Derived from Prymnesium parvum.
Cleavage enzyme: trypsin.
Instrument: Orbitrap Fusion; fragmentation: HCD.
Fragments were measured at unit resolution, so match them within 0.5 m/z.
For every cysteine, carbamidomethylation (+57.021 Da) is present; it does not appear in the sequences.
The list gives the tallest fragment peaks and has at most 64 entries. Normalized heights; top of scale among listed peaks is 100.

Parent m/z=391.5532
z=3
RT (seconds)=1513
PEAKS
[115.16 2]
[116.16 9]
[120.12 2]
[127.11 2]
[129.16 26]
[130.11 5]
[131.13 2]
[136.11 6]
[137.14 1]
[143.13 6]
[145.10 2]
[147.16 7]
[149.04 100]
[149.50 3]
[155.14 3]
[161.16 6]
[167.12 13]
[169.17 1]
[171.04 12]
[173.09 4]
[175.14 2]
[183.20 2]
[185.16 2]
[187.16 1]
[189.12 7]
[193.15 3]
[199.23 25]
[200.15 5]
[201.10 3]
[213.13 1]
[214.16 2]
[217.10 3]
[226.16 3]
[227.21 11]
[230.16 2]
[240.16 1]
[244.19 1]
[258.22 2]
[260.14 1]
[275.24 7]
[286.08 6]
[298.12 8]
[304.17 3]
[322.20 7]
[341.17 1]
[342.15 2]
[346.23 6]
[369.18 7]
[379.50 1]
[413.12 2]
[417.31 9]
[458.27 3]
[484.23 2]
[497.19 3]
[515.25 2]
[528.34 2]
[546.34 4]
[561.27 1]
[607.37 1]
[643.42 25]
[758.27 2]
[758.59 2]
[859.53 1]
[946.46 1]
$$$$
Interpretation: LLSTDPEAAKK (secure, 99%)
Modified residues: none
Chemical formula: C51H89N13O18
Theoretical neutral mass: 1171.6449 Da
Precursor error: -6.0 ppm
Bonds covered: 7 of 10
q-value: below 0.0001
Residues whose order the peaks leave open: S3-D5
Labelled peaks: {"129.16": "y1-H2O", "199.23": "a2", "643.42": "y6", "227.21": "b2", "417.31": "y4", "147.16": "y1", "322.20": "y6^2", "275.24": "y2", "346.23": "y3", "546.34": "y5", "946.46": "y9"}